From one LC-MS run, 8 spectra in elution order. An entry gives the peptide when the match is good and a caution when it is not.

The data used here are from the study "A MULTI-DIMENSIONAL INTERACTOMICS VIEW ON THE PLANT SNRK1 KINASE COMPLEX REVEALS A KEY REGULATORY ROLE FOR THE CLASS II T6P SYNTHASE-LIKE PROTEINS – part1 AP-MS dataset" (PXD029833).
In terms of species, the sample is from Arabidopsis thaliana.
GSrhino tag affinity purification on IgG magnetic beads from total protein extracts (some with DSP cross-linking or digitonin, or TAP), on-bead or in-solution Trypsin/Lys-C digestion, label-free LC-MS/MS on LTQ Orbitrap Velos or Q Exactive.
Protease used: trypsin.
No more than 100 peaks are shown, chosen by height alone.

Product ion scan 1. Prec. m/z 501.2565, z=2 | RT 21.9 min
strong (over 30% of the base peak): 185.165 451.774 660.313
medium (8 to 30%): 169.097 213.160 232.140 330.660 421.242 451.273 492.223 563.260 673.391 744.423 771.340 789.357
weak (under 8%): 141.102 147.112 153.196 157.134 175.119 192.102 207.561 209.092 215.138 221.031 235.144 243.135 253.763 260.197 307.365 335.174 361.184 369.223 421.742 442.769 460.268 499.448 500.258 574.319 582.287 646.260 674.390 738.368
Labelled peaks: 175.119: y(1), 232.140: y(2), 361.184: y(3), 492.223: y(4), 563.260: y(5), 660.313: y(6), 330.660: y(6)++, 789.357: y(7), 213.160: b(2), 771.340: y(7)-H2O, 421.242: b(4)-H2O, 185.165: a(2), 141.102: int(PA-CO), 169.097: int(PA), 215.138: int(LE-CO), 243.135: int(LE)
Sequence: VLEPAMEGR [near certain, 99%]

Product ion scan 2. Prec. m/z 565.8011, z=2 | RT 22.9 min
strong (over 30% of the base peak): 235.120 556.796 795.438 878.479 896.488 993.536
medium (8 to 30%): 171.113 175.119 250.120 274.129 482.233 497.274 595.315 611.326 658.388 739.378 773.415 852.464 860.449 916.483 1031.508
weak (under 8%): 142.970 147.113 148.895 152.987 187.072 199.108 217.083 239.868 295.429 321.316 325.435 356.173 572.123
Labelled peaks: 175.119: y(1), 482.233: y(4), 595.315: y(5), 795.438: y(7), 896.488: y(8), 993.536: y(9), 497.274: y(9)++, 235.120: b(2), 878.479: y(8)-H2O, 556.796: parent-H2O++, 171.113: int(PT-CO), 199.108: int(PT)
Sequence: HPTSIISGYR [near certain, 99%]

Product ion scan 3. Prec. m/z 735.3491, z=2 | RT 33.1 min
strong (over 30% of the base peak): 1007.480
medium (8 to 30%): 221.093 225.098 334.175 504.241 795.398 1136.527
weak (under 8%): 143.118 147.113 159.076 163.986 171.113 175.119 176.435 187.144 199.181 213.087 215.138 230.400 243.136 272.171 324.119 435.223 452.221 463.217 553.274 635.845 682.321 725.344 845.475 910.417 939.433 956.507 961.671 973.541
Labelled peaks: 175.119: y(1), 452.221: y(3), 553.274: y(4), 682.321: y(5), 795.398: y(6), 910.417: y(7), 1007.480: y(8), 504.241: y(8)++, 1136.527: y(9), 221.093: b(2), 334.175: b(3), 463.217: b(4), 435.223: a(4), 143.118: int(GI-CO), 171.113: int(GI), 213.087: int(PD), 215.138: int(IE-CO), 243.136: int(IE)
Sequence: YGIEPDLETYNR [near certain, 99%]

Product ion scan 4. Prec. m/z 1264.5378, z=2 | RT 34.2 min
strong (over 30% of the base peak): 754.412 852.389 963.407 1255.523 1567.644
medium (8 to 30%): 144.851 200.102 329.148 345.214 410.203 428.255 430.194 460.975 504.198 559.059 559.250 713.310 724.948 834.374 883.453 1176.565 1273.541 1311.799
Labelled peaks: 345.214: y(3), 852.389: y(8), 1273.541: y(11), 1567.644: y(13), 200.102: b(2), 329.148: b(3), 430.194: b(4), 428.255: y(4)-H3PO4, 754.412: y(8)-H3PO4, 834.374: y(8)-H2O, 883.453: y(9)-H3PO4, 559.250: b(5)-H2O
Sequence: AQETFQQQYMEYEPTGAT[Phospho]PTK [very likely, 90%]

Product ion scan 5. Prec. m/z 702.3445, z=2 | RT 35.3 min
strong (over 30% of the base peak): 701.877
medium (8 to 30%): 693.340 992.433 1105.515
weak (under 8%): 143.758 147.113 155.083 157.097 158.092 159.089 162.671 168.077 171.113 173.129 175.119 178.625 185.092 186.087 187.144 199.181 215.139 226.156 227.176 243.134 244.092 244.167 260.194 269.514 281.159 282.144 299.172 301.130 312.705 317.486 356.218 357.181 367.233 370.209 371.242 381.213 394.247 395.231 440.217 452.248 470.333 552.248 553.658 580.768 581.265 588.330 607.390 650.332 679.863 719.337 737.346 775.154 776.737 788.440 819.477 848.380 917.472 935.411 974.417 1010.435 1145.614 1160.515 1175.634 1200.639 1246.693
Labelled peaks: -
Sequence: no confident match

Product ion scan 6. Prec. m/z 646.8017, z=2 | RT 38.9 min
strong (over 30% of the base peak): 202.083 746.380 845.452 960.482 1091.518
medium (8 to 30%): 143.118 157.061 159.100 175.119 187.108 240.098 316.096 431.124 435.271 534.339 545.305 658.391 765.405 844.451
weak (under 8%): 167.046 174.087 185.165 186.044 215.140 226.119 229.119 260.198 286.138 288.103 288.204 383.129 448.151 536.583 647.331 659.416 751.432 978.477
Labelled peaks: 175.119: y(1), 288.204: y(2), 435.271: y(3), 534.339: y(4), 746.380: y(6), 845.452: y(7), 960.482: y(8), 1091.518: y(9), 202.083: b(2), 448.151: b(4), 316.096: b(3)-NH3, 431.124: b(4)-NH3, 174.087: a(2)
Sequence: SNMDVD[Dehydrated]DVFLR [toss-up, 45%]; else SNMDVDD[Dehydrated]VFLR [toss-up, 45%]

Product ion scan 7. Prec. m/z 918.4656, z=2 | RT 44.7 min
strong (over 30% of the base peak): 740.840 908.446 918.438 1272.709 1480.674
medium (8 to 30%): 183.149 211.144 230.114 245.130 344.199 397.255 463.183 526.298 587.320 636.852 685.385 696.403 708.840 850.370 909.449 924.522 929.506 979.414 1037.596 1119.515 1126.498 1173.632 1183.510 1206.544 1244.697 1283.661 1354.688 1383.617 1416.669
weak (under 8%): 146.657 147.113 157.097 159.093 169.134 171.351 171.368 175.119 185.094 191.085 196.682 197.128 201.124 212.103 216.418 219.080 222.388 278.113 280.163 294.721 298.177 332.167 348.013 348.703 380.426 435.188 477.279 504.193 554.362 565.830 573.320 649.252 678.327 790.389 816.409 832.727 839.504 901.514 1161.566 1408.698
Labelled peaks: 147.113: y(1), 397.255: y(3), 526.298: y(4), 696.403: y(6), 924.522: y(8), 1037.596: y(9), 1283.661: y(11), 1354.688: y(12), 230.114: b(2), 212.103: b(2)-H2O, 463.183: b(4)-NH3, 649.252: b(6)-NH3, 908.446: parent-H2O++
Sequence: QTSYADMLDLAVEHIK selected as M+2 [near certain, 99%]

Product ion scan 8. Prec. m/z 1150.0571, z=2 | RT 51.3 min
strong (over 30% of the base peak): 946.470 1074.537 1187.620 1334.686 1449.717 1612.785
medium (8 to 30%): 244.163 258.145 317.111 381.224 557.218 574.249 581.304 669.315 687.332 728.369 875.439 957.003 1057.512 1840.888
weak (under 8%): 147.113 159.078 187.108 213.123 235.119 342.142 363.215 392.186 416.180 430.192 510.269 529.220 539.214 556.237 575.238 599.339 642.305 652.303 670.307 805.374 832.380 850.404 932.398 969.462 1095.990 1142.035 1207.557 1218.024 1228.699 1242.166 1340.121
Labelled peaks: 147.113: y(1), 244.163: y(2), 381.224: y(3), 510.269: y(4), 581.304: y(5), 728.369: y(6), 875.439: y(7), 946.470: y(8), 1074.537: y(9), 1187.620: y(10), 1334.686: y(11), 1449.717: y(12), 1612.785: y(13), 1840.888: y(15), 159.078: b(2), 258.145: b(3), 574.249: b(6), 687.332: b(7), 850.404: b(8), 363.215: y(3)-H2O, 1057.512: y(9)-NH3, 969.462: y(16)-NH3++, 556.237: b(6)-H2O, 557.218: b(6)-NH3, 669.315: b(7)-H2O, 670.307: b(7)-NH3, 832.380: b(8)-H2O, 1207.557: b(11)-H2O, 187.108: int(VS), 235.119: int(HP), 317.111: int(SND), 416.180: int(VSND), 430.192: int(SNDL)
Sequence: TGVSNDLYDFLQAFFAEHPK [near certain, 99%]